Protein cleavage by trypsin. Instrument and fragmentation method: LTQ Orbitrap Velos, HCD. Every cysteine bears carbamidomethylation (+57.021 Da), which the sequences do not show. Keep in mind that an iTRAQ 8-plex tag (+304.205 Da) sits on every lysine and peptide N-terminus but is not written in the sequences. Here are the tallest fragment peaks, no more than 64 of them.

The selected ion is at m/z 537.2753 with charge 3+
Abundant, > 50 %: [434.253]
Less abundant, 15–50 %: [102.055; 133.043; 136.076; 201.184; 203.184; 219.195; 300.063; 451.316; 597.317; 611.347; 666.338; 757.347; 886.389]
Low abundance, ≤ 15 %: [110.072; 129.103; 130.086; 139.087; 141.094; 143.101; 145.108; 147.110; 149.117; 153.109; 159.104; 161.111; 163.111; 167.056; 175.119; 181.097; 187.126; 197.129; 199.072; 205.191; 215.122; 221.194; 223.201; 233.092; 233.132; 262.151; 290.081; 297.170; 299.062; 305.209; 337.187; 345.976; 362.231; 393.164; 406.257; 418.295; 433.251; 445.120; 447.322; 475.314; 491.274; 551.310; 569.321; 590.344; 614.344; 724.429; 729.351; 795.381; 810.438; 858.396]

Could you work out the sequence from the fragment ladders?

Converting the precursor at m/z 537.2753 (3+) to neutral mass gives 1608.804 Da.

y series | from C-terminus | start H2O + H+ (19.018):
y1 451.316: +432.298 = K(+304.21)
y2 611.347: +160.031 = C(+57.02)
y3 724.429: +113.082 = L/I
From the last y ion to the intact peptide (MH+): 885.38 = residues not identified by this step

b ladder, starting at 1.007 for a proton, read from the N-terminus:
b1 434.253: +433.246 = E with the terminal +304.21
b2 597.317: +163.064 = Y
b3 757.347: +160.030 = C(+57.02)
b4 886.389: +129.042 = E
Difference between MH+ less water and the last b ion: 705.41 = residues not identified by this step

The peptide in the match is EYCELCK, at 1608.810 Da by calculation. The mass differences alone cannot distinguish L from I.

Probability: 0.99
Explained peaks: b1 (434.253); y1 (451.316); immonium C(cam) (133.043); b2 (597.317); immonium Y (136.076); y2 (611.347); immonium E (102.055); b4 (886.389); b3 (757.347); a2 (569.321); a4 (858.396); cleaved tag (305.209); a3 (729.351); a1 (406.257); y3 (724.429)